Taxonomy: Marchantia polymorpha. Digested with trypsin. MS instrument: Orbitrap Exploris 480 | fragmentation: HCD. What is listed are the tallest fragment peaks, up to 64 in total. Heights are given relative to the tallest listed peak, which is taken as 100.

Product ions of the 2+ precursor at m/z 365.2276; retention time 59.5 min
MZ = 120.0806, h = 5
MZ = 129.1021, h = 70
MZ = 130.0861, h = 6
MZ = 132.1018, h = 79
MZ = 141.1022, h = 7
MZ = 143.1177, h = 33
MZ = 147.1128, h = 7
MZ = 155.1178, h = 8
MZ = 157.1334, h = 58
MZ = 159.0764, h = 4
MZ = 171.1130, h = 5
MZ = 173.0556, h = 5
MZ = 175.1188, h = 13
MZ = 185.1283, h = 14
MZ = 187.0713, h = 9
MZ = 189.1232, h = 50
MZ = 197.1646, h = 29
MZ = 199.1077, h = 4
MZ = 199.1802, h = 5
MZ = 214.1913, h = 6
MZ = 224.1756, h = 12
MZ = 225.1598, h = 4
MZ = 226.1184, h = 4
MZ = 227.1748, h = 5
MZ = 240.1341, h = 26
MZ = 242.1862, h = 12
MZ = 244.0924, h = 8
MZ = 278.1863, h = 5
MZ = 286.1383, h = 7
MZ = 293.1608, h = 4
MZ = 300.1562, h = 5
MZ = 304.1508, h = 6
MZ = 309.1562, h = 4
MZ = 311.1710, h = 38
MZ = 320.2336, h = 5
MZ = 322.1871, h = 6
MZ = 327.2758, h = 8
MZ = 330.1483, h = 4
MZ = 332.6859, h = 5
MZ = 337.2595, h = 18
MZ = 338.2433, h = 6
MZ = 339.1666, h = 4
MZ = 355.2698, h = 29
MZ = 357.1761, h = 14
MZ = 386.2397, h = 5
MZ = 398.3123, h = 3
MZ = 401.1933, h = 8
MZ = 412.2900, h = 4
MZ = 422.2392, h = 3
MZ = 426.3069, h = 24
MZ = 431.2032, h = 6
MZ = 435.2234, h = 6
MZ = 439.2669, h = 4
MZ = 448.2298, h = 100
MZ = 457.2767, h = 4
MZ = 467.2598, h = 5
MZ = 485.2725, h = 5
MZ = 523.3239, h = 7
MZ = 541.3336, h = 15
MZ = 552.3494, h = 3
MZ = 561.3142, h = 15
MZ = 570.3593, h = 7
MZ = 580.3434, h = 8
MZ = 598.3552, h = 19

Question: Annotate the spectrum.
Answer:
y1 +L	132.1018
y2 +G	189.1232
y3 +D	304.1508
b2 +KL	242.1862
b3 +I	355.2698
b4 +A	426.3069
b5 +D	541.3336
b6 +G	598.3552
y2-H2O	171.1130
y3-H2O	286.1383
y4-H2O	357.1761
b2-H2O	224.1756
b2-NH3	225.1598
b3-H2O	337.2595
b3-NH3	338.2433
b5-H2O	523.3239
b6-H2O	580.3434
a2	214.1913
a3	327.2758
a4	398.3123
a6	570.3593
internal ADG	244.0924
internal IAD	300.1562

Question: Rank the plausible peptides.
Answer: KLIADGL
Certainty: 0.98

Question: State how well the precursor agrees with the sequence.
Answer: The deviation from the calculated m/z of 365.2289 is -3.5 ppm.

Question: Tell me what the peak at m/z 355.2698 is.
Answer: Peak at m/z 355.2698, assigned b3: the first 3 residues (KLI), charge 1+.